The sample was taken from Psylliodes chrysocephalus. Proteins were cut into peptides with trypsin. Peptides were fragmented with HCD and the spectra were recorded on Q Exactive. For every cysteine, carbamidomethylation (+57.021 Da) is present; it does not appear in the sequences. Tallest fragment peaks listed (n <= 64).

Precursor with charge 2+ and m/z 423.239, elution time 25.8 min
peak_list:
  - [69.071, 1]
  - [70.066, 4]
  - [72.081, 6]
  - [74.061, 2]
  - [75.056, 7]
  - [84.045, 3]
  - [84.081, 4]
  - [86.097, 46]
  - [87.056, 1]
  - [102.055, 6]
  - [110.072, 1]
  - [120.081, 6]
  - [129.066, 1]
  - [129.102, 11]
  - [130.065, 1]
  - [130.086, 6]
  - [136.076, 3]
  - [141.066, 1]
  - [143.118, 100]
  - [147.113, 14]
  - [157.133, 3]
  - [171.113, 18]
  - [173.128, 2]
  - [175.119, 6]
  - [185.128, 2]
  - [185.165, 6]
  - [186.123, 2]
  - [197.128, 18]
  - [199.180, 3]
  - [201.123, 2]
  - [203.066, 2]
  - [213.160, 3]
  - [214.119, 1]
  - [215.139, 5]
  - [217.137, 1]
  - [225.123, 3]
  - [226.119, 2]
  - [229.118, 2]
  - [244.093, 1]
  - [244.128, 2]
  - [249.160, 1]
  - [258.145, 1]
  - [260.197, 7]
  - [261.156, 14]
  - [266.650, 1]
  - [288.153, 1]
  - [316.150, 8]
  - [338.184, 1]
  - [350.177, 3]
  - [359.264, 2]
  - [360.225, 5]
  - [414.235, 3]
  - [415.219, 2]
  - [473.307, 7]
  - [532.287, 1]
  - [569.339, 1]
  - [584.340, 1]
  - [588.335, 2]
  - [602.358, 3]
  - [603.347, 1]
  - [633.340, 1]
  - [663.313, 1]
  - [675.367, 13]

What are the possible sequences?
GISDLVNK
Confidence: almost certain

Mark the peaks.
72.08: Imm-V, 84.08: Imm-K-NH3, 86.10: Imm-L/I, 87.06: Imm-N, 129.10: y1-H2O+, 130.09: y1-NH3+, 143.12: a2+, 147.11: y1+, 171.11: b2+, 173.13: int IS-CO, 185.17: int LV-CO, 186.12: int VN-CO, 201.12: int IS, 203.07: int SD, 213.16: int LV, 214.12: int VN, 229.12: int DL, 244.13: y2-NH3+, 258.15: b3+, 261.16: y2+, 316.15: int ISD, 338.18: y6++, 360.23: y3+, 414.24: prec-H2O++, 415.22: int SDLV, 473.31: y4+, 588.34: y5+, 675.37: y6+

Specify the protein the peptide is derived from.
Uncharacterized protein (PSYICH_LOCUS14927, A0A9P0GJF9), residues 141 to 148.

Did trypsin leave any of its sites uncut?
No missed cleavages.

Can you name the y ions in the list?
y1, y2, y3, y4, y5 and y6.

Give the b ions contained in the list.
b2 and b3.